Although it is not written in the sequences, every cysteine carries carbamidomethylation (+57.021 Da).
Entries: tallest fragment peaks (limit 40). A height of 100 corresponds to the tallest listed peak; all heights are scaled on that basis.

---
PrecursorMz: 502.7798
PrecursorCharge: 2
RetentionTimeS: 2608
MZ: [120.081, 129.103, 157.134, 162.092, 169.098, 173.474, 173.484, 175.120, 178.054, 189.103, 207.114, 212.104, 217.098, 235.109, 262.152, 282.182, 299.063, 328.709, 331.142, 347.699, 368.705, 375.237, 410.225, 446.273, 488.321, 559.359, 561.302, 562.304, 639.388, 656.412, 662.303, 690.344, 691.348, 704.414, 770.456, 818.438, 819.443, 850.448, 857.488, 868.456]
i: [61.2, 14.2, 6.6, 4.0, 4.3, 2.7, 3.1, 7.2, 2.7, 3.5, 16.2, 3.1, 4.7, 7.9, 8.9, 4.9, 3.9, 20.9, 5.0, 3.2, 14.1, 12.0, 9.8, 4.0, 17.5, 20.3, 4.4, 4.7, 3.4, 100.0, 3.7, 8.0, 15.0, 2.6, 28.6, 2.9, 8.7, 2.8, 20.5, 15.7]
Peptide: FSNPALLSR 99%
Modifications: none; Monoisotopic mass: 1003.5451 Da; Precursor error: -0.0 ppm; From protein: DHH family protein (DVU_0456, Q72EW2); Protein positions: 189-197; Measured neutral mass: 1003.545 Da
Ions assigned: 120.081 (immonium F); 169.098 (internal PA); 175.120 (y1); 207.114 (a2); 212.104 (internal NP); 217.098 (b2-H2O); 235.109 (b2); 262.152 (y2); 282.182 (internal PAL); 328.709 (y6 2+); 331.142 (b3-H2O); 375.237 (y3); 488.321 (y4); 559.359 (y5); 639.388 (y6-NH3); 656.412 (y6); 770.456 (y7); 857.488 (y8)
Likely interfering peptide: ALKEDLASR (2+, m/z 501.78): 446.273 (y4); 561.302 (y5); 690.344 (y6); 818.438 (y7)

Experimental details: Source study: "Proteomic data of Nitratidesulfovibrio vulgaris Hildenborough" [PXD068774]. The sample was taken from Nitratidesulfovibrio vulgaris str. Hildenborough. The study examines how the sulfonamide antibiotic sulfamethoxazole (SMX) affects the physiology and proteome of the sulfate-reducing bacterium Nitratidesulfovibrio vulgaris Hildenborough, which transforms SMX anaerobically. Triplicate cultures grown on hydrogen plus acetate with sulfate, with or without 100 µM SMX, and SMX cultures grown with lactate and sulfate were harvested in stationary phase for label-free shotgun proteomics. Sample details: strain: Hildenborough DSM 644; material: whole cell pellet; treatment: no sulfamethoxazole; dose: 0 µM; medium: hydrogen, acetate, sulfate; time: day 31, late stationary phase; extract: tryptic digest of crude extract. Protein digestion was performed with trypsin. Instrument: Orbitrap Fusion, HCD.